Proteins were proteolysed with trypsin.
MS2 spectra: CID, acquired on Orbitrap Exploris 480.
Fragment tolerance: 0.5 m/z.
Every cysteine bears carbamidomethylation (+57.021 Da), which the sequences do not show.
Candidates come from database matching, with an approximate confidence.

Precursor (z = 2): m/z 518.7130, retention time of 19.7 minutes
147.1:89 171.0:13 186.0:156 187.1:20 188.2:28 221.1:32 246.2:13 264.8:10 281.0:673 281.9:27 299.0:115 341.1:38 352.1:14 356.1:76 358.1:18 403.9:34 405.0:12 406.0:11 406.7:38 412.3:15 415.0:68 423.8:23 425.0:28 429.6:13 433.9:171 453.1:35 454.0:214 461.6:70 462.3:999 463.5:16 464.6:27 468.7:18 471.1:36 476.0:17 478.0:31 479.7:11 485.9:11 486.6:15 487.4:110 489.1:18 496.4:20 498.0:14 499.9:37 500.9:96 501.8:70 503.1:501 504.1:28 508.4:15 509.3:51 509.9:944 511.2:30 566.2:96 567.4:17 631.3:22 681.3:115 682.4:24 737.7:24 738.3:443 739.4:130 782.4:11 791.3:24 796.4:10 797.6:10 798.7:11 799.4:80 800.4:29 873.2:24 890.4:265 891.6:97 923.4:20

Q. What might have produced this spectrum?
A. [Acetyl]-AGQGDCCVK, probability 0.99

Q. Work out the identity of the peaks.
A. 147.1 = y1 +K; 246.2 = y2 +V; 566.2 = y4 +CC; 681.3 = y5 +D; 341.1 = y5(2+); 738.3 = y6 +G; 433.9 = y7(2+) +Q; 462.3 = y8(2+) +G; 299.0 = b3 +[Acetyl]-AGQ; 356.1 = b4 +G; 471.1 = b5 +D; 631.3 = b6 +C; 791.3 = b7 +C; 890.4 = b8 +V; 281.0 = b3-18; 873.2 = b8-17; 509.9 = precursor-18(2+); 567.4 = y4+i; 682.4 = y5+i; 739.4 = y6+i

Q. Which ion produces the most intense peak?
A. That peak, m/z 462.3, is y8(2+): the last 8 residues (GQGDCCVK), charge 2+.